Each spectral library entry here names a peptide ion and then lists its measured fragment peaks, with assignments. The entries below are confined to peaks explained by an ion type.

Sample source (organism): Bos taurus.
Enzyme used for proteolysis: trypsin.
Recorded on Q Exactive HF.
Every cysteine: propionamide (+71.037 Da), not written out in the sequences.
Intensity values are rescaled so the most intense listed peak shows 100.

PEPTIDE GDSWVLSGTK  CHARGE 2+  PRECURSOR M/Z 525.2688
74.060	14	immonium T
84.081	19	immonium K-NH3
86.097	100	immonium L/I
129.103	36	y1-H2O
130.086	16	y1-NH3
147.113	31	y1
159.092	29	immonium W
173.056	14	b2
305.180	15	y3
392.213	28	y4
428.157	12	b4-H2O
505.298	46	y5
604.366	62	y6
790.442	9	y7
Probability: 0.99

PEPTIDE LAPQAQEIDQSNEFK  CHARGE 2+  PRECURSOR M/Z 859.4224
120.081	25	immonium F
129.102	5	y1-H2O
130.087	5	y1-NH3
147.112	6	y1
157.133	6	a2
185.128	5	b2
277.154	28	y2-NH3
294.181	14	y2
297.154	26	APQ internal
405.215	5	y3-H2O
425.210	12	PQAQ internal
537.262	6	y4
554.254	11	PQAQE internal
624.293	7	y5
667.336	10	PQAQEI internal
710.328	5	y12-NH3 2+
735.331	7	y6-NH3
752.352	16	y6
758.849	22	y13-NH3 2+
767.362	100	y13 2+
849.360	20	y7-H2O
867.379	23	y7
980.457	17	y8
1109.517	16	y9
1220.539	10	y10-NH3
1237.564	13	y10
1308.606	44	y11
Probability: 0.99

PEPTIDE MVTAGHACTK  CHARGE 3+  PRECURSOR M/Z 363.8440
84.081	18	immonium K-NH3
101.107	3	immonium K
104.053	100	immonium M
110.072	19	immonium H
129.102	23	y1-H2O
130.086	8	y1-NH3
145.097	35	TA-CO internal
147.113	14	y1
155.082	2	TA-H2O internal
167.093	4	GH-CO internal
173.092	17	TA internal
173.129	13	VT-CO internal
183.113	9	VT-H2O internal
195.089	8	GH internal
201.123	9	VT internal
203.121	90	a2
230.113	4	TAG internal
230.149	3	y2-H2O
231.116	13	b2
248.160	9	y2
266.124	8	AGH internal
315.655	23	y5 2+
337.159	3	AGHA internal
344.165	29	y6 2+
367.171	4	TAGH internal
379.684	32	y7 2+
421.200	5	y8-H2O 2+
422.206	15	y3
430.208	46	y8 2+
440.169	3	GHAC internal
470.737	3	y9-H2O 2+
479.741	8	y9 2+
493.244	32	y4
630.303	11	y5
687.321	31	y6
758.360	17	y7
859.404	5	y8
Probability: 0.99